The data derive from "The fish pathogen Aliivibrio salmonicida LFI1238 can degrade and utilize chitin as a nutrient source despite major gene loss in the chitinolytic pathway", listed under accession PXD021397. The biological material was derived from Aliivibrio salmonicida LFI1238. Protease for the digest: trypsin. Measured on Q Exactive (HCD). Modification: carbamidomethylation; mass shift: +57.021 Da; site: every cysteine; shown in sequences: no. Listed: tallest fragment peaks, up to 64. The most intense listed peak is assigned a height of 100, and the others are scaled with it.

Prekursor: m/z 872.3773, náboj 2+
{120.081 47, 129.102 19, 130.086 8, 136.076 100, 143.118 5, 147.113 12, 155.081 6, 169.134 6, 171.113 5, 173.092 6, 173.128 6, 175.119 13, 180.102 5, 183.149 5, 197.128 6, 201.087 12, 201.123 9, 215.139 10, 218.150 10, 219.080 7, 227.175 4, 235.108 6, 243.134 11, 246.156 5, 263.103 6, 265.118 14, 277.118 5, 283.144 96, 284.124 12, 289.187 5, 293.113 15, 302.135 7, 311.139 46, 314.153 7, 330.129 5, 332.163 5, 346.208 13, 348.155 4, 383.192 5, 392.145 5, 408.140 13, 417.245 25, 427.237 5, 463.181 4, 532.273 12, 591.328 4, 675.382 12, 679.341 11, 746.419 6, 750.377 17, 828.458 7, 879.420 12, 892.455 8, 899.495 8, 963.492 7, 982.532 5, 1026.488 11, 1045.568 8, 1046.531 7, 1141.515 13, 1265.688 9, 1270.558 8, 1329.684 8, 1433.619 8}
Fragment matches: 136.076 imm. Y | 283.144 a(2) | 120.081 imm. F | 311.139 b(2) | 417.245 y(5) | 129.102 y(1)-H2O | 750.377 y(8) | 293.113 internal YE | 265.118 internal YE-CO | 408.140 internal YED | 346.208 y(4) | 1141.515 y(11) | 147.113 y(1) | 879.420 y(9) | 532.273 y(6) | 201.087 internal EA | 679.341 y(7) | 1026.488 y(10) | 218.150 y(2) | 201.123 y(2)-NH3 | 1433.619 y(13) | 1270.558 y(12) | 130.086 y(1)-NH3 | 173.092 internal EA-CO | 263.103 internal DF | 235.108 internal DF-CO | 392.145 internal EDF | 277.118 internal FE | 289.187 y(3) | 463.181 internal DFEA | 348.155 internal FEA
Sequence: YFYEDFEAFDAGAAK
Certainty: 0.99
Elemental formula: C83H106N16O26; Calculated mass: 1742.7464 Da; Precursor error: -3.7 ppm; Matched intensity: 71%; Cleavages seen: 13 of 14; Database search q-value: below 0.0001; From protein: Glutamate--tRNA ligase (gltX, B6EJQ3); Location: 366-380; Precursor neutral mass: 1742.740 Da; Order taken from the database: Y1-F2